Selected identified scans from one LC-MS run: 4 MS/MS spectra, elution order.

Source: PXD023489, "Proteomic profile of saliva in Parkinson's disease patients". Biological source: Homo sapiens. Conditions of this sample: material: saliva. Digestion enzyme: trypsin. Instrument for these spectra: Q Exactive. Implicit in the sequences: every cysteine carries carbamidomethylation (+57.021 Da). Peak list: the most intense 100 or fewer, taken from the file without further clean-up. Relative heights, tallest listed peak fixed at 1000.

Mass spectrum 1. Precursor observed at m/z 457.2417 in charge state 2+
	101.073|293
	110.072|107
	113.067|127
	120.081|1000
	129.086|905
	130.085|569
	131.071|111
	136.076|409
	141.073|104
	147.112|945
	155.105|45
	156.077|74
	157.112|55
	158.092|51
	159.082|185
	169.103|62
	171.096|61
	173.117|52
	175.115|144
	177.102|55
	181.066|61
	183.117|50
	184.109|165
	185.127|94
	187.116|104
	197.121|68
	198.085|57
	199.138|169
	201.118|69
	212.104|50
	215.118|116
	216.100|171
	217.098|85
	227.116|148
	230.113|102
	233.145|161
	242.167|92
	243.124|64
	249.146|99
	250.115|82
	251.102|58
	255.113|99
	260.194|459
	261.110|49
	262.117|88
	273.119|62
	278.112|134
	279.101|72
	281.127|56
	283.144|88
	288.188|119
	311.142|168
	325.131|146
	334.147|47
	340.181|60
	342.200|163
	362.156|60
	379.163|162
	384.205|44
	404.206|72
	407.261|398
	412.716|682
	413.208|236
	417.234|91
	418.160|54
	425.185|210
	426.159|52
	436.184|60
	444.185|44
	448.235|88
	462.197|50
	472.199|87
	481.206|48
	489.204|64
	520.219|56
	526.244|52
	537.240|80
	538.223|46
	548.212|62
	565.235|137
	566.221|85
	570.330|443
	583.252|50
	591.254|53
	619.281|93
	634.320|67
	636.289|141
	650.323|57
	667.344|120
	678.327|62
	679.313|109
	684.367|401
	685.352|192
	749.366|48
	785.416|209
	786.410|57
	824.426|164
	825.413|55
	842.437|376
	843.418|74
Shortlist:
1. AGTNYFIK, probability 0.99
What each peak is:
m/z 147.112: y_1
m/z 260.194: y_2
m/z 407.261: y_3
m/z 570.330: y_4
m/z 684.367: y_5
m/z 785.416: y_6
m/z 842.437: y_7
m/z 230.113: b_3
m/z 130.085: y_1-NH3
m/z 667.344: y_5-NH3
m/z 384.205: y_6-H2O(2+)
m/z 824.426: y_7-H2O
m/z 825.413: y_7-NH3
m/z 412.716: y_7-H2O(2+)
m/z 413.208: y_7-NH3(2+)
m/z 212.104: b_3-H2O
m/z 489.204: b_5-H2O
m/z 749.366: b_7-H2O
m/z 448.235: precursor-H2O(2+)
m/z 250.115: internal NY-CO
m/z 273.119: internal GTN
m/z 278.112: internal NY
m/z 120.081: F immonium
m/z 136.076: Y immonium

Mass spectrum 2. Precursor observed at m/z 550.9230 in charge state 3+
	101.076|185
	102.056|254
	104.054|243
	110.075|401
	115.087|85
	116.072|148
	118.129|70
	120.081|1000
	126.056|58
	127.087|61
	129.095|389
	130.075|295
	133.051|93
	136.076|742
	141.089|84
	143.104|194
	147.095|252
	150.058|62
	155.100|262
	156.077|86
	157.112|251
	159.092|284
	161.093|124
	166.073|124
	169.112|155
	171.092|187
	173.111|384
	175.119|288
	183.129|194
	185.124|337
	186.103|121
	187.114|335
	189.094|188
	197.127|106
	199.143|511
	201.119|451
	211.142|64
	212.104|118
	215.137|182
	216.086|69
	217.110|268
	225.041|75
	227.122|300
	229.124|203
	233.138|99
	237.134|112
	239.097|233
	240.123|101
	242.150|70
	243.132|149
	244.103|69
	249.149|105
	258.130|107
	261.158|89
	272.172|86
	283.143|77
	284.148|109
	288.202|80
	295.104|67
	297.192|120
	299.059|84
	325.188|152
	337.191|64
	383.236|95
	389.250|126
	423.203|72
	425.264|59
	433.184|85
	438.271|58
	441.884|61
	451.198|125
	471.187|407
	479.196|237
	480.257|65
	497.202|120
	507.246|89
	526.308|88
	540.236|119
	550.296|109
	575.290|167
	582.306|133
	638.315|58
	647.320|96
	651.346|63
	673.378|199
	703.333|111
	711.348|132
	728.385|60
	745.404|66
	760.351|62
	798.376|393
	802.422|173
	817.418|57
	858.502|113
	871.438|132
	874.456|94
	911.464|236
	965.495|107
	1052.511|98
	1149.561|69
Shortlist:
1. MPESGPSYEFHLTR, probability 0.98
What each peak is:
m/z 175.119: y_1
m/z 389.250: y_3
m/z 526.308: y_4
m/z 673.378: y_5
m/z 337.191: y_5(2+)
m/z 802.422: y_6
m/z 965.495: y_7
m/z 1052.511: y_8
m/z 1149.561: y_9
m/z 575.290: y_9(2+)
m/z 647.320: y_11(2+)
m/z 760.351: y_13(2+)
m/z 507.246: y_13(3+)
m/z 130.075: y_2-NH3(2+)
m/z 638.315: y_11-H2O(2+)
m/z 703.333: y_12-NH3(2+)
m/z 102.056: E immonium
m/z 104.054: M immonium
m/z 120.081: F immonium
m/z 136.076: Y immonium

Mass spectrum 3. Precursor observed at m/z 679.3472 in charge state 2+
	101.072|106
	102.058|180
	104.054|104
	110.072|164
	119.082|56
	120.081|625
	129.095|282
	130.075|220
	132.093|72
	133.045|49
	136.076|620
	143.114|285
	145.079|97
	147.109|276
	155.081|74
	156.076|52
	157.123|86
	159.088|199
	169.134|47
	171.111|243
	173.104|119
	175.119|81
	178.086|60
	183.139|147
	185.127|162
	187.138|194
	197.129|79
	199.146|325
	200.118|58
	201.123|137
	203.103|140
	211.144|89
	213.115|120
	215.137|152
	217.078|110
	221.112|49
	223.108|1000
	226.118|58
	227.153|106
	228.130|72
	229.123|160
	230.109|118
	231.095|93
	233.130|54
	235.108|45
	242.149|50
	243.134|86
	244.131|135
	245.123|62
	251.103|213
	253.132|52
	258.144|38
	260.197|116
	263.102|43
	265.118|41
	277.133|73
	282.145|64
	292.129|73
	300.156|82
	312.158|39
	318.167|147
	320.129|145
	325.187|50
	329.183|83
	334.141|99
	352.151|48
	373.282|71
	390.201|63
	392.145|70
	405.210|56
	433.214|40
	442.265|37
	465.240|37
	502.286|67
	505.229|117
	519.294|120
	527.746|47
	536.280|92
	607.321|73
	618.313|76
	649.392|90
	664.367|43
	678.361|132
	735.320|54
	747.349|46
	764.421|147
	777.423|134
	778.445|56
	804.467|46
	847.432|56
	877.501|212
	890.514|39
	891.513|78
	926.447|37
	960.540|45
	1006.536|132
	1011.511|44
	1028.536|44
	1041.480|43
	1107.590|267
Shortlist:
1. SYTELDFELIK, probability 0.90
What each peak is:
m/z 260.197: y_2
m/z 373.282: y_3
m/z 649.392: y_5
m/z 764.421: y_6
m/z 877.501: y_7
m/z 1107.590: y_9
m/z 251.103: b_2
m/z 352.151: b_3
m/z 334.141: b_3-H2O
m/z 223.108: a_2
m/z 390.201: internal FEL
m/z 392.145: internal DFE
m/z 505.229: internal ELDF
m/z 120.081: F immonium
m/z 136.076: Y immonium

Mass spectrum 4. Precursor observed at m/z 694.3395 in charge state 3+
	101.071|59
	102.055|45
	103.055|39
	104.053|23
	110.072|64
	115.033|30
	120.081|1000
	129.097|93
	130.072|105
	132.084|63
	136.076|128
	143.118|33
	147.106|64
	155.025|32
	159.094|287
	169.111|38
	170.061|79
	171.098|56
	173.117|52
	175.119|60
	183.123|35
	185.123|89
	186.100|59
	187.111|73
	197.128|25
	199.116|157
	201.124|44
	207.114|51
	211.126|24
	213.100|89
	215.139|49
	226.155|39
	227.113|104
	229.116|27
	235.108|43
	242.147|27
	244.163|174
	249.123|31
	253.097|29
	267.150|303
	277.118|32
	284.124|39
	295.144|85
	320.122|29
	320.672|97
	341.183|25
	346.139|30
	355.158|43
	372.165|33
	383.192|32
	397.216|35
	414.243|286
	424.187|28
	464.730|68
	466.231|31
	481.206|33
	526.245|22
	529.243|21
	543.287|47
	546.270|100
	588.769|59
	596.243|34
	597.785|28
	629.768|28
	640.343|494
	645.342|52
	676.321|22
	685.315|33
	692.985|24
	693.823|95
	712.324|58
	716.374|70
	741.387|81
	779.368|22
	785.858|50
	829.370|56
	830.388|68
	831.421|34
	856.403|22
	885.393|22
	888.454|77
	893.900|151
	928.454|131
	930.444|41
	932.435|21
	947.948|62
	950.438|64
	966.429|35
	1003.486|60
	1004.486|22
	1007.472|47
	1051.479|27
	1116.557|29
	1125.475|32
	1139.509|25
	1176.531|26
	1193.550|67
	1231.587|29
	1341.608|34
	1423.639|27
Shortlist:
1. WGQLLDHDLDFTPEPAAR, probability 0.99
What each peak is:
m/z 175.119: y_1
m/z 414.243: y_4
m/z 543.287: y_5
m/z 640.343: y_6
m/z 320.672: y_6(2+)
m/z 741.387: y_7
m/z 888.454: y_8
m/z 1003.486: y_9
m/z 1116.557: y_10
m/z 1231.587: y_11
m/z 947.948: y_17(2+)
m/z 372.165: b_3
m/z 1193.550: b_10
m/z 397.216: y_4-NH3
m/z 199.116: y_4-NH3(2+)
m/z 676.321: y_12-NH3(2+)
m/z 1176.531: b_10-NH3
m/z 588.769: b_10-NH3(2+)
m/z 1423.639: b_12-H2O
m/z 712.324: b_12-H2O(2+)
m/z 201.124: internal LD-CO
m/z 229.116: internal LD
m/z 242.147: internal QL
m/z 249.123: internal FT
m/z 466.231: internal PEPAA
m/z 101.071: Q immonium
m/z 102.055: E immonium
m/z 110.072: H immonium
m/z 120.081: F immonium
m/z 159.094: W immonium
m/z 1004.486: y_9+i